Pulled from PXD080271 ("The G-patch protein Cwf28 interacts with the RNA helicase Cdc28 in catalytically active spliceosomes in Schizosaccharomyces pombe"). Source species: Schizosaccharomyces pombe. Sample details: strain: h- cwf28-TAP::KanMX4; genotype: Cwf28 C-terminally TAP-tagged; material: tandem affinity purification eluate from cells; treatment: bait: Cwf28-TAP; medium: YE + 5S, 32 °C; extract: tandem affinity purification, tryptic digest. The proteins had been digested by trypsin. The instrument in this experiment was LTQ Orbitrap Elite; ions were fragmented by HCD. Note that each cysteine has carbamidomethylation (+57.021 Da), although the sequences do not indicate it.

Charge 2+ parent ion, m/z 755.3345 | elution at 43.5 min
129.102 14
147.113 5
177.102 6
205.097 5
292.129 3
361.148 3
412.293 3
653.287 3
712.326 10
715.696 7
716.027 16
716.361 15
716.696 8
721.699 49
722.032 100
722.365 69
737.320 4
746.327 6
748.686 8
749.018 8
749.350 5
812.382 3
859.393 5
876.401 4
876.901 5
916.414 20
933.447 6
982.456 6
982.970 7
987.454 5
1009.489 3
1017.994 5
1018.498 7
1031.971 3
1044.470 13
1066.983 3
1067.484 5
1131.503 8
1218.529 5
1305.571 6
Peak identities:
129.102 y1-H2O
147.113 y1
177.102 a2
205.097 b2
292.129 b3
361.148 b4-H2O
653.287 y14^2
712.326 y7
746.327 precursor-H2O^2
859.393 y8
916.414 y9
987.454 y10
1044.470 y11
1131.503 y12
1218.529 y13
1305.571 y14
ID: GFSSSGAGFGSGSNYK
Est. probability: 99%
PTMs: none
Precursor error: +0.8 ppm
Matched intensity: 25%
Cleavages seen: 9 of 15
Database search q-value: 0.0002
From protein: Eukaryotic translation initiation factor 4 gamma (tif471, Q10475)
Protein positions: 909-924
Species: Schizosaccharomyces pombe
Order not shown by the fragments: G1-F2, G10-Y15